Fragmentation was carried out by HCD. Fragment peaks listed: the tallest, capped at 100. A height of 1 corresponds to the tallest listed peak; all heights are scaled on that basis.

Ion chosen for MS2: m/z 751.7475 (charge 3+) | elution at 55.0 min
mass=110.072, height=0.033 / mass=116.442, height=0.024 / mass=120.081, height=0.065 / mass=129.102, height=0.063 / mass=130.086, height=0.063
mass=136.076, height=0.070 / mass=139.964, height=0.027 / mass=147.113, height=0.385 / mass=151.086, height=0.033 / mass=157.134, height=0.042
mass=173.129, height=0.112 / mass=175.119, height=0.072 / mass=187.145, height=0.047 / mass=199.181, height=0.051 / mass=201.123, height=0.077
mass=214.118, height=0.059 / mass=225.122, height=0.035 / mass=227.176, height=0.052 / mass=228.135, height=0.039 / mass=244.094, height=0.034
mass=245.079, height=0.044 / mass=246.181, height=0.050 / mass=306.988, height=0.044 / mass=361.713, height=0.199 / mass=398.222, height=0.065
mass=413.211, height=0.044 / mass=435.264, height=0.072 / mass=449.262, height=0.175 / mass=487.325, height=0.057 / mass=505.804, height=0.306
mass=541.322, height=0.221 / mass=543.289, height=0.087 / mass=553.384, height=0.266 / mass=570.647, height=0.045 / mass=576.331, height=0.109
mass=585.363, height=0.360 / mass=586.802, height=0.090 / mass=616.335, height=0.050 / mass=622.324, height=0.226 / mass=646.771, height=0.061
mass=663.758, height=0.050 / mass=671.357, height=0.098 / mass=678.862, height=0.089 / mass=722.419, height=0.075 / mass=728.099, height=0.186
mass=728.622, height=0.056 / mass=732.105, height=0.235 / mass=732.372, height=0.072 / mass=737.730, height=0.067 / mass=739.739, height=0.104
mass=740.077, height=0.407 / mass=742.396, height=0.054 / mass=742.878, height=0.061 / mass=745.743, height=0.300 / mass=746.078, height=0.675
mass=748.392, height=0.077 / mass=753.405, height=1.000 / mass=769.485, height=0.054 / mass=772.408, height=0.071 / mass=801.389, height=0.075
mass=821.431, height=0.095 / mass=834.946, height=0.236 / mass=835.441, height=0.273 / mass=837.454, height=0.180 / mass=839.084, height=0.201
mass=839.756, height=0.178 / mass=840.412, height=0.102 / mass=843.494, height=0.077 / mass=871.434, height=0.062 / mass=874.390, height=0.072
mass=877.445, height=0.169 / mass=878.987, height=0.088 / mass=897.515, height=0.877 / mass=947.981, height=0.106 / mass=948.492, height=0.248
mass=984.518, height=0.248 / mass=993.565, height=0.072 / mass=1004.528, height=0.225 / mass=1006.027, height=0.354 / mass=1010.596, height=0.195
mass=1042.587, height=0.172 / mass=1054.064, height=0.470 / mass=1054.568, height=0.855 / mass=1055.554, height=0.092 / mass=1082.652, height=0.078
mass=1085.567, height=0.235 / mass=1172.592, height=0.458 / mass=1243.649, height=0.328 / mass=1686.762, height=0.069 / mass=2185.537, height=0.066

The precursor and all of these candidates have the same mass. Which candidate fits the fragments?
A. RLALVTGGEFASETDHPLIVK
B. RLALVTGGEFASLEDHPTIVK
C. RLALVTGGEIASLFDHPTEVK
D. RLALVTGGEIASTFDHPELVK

Answer: D (RLALVTGGEIASTFDHPELVK).

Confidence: high
Peak labels: 110.072: imm(H) | 120.081: imm(F) | 129.102: y1-H2O | 130.086: y1-NH3 | 147.113: y1 | 173.129: internal-VT-CO | 201.123: internal-VT | 244.094: internal-GGE | 246.181: y2 | 361.713: y6++ | 449.262: b9++ | 505.804: b10++ | 541.322: b11++ | 543.289: y9++ | 553.384: b5 | 576.331: b12-NH3++ | 585.363: y5 | 586.802: y10++ | 622.324: y11++ | 678.862: y12++ | 722.419: y6 | 745.743: prec-H2O+++ | 746.078: prec-NH3+++ | 834.946: b16++ | 835.441: b16++ isotope | 837.454: y7 | 897.515: b9 | 947.981: b18++ | 948.492: y18-NH3++ | 984.518: y8 | 993.565: b10-NH3 | 1004.528: b19++ | 1010.596: b10 | 1054.064: b20++ | 1054.568: b20++ isotope | 1085.567: y9 | 1172.592: y10 | 1243.649: y11